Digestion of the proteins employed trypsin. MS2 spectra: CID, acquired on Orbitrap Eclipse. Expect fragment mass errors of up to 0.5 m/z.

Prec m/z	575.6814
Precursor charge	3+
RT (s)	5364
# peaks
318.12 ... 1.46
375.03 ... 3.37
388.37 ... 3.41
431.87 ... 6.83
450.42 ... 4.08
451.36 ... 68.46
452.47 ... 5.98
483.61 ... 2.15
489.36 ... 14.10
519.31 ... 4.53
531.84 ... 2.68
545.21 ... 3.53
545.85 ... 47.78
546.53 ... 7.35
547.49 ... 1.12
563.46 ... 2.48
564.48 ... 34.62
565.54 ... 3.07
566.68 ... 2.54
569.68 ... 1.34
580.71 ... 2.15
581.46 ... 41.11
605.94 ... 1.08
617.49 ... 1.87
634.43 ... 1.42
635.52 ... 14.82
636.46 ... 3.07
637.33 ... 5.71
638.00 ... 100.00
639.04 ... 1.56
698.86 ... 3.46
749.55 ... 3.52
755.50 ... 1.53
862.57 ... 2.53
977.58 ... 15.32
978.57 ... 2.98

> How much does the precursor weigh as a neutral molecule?
1724.022 Da [(m/z − 1.00728) × 3].

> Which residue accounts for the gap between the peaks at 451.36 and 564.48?
The interval measures 113.12 and matches leucine or isoleucine (L/I), residue mass 113.08.

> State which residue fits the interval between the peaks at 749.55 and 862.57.
A residue mass of 113.08, that of leucine or isoleucine (L/I), matches the observed gap of 113.02.

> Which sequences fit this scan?
(+304.21)-SDELLDIALK(+304.21) (prob. 0.99)

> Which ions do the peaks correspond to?
ion	m/z
y1	451.36
y2	564.48
y3	635.52
y4++	375.03
b4	749.55
b5	862.57
b5++	431.87
b6	977.58
b8++	581.46
b9++	638.00
b7++ or y7++	545.85
y1 isotope	452.47
y2 isotope	565.54
b6 isotope	978.57

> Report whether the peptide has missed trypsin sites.
Zero.

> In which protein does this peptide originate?
Citrate synthase (DEJ47_13510, A0A5P2C4S6), residues 356 to 365; the same sequence is also encoded elsewhere (other genes: 3).

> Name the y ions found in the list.
y1, y2, y3 and y4.